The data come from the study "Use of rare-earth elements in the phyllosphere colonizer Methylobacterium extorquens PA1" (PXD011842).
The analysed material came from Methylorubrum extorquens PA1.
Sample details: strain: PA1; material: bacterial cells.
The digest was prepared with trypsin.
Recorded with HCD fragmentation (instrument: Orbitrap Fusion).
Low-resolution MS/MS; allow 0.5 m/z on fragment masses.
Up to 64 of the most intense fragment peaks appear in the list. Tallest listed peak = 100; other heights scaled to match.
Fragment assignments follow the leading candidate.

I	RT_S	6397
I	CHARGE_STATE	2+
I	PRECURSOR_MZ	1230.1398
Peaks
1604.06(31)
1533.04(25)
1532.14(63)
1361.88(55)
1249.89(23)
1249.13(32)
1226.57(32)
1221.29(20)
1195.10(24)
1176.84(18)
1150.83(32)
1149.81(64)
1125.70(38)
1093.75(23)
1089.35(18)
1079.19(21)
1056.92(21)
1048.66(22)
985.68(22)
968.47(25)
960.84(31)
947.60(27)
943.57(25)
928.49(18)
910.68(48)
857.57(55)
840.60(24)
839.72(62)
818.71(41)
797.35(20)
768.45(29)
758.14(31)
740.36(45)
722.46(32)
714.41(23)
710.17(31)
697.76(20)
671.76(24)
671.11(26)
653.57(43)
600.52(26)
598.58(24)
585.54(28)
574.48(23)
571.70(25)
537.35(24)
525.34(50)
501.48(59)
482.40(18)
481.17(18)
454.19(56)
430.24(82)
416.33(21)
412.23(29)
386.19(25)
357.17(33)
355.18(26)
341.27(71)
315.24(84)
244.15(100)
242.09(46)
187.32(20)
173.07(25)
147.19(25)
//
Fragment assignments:
ion	m/z
y1	147.19
y2	244.15
y3	315.24
y4	430.24
y5	501.48
y8	818.71
y9	947.60
y10	1048.66
y11	1149.81
y13	1361.88
y15	1532.14
b2	173.07
b9	857.57
b10	928.49
b11	985.68
y4-H2O	412.23
b7-H2O	653.57
b8-H2O	740.36
b10-H2O	910.68
b11-NH3	968.47
y6 or b6	600.52
precursor-H2O^2	1221.29
y11 isotope	1150.83
y15 isotope	1533.04
First choice: TALQDAASVAGLLVTTEAM[Oxidation]VADAPK (99%)
Precursor error: +1.0 ppm | Bonds covered: 14 of 24 | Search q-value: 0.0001 | Stretches of unproven order: T1-A2, L3-V9, L13-V14, A18-V20